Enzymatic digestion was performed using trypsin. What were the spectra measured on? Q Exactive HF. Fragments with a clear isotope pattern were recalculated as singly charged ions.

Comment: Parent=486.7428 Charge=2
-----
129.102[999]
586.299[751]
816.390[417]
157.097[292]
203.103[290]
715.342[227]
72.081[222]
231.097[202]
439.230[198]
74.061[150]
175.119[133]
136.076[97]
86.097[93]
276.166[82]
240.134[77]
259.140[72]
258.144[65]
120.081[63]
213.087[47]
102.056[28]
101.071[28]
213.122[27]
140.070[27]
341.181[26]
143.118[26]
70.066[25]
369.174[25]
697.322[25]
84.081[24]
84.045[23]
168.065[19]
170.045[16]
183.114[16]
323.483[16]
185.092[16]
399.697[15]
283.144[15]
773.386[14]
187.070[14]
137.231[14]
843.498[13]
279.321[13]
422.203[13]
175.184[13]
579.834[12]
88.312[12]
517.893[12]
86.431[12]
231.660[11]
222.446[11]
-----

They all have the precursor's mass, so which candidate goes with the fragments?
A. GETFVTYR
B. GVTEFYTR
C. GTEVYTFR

(B)

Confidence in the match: confident
Fragment matches: 129.102 (a2) | 586.299 (y4) | 816.390 (y6) | 157.097 (b2) | 203.103 (int TE-CO) | 715.342 (y5) | 72.081 (imm V) | 231.097 (int TE) | 439.230 (y3) | 74.061 (imm T) | 175.119 (y1) | 136.076 (imm Y) | 276.166 (y2) | 240.134 (b3-H2O) | 259.140 (y2-NH3) | 258.144 (b3) | 120.081 (imm F) | 213.087 (int TE-H2O) | 102.056 (imm E) | 369.174 (b4-H2O) | 697.322 (b6) | 84.045 (imm E-H2O) | 399.697 (y6-H2O++) | 422.203 (y3-NH3)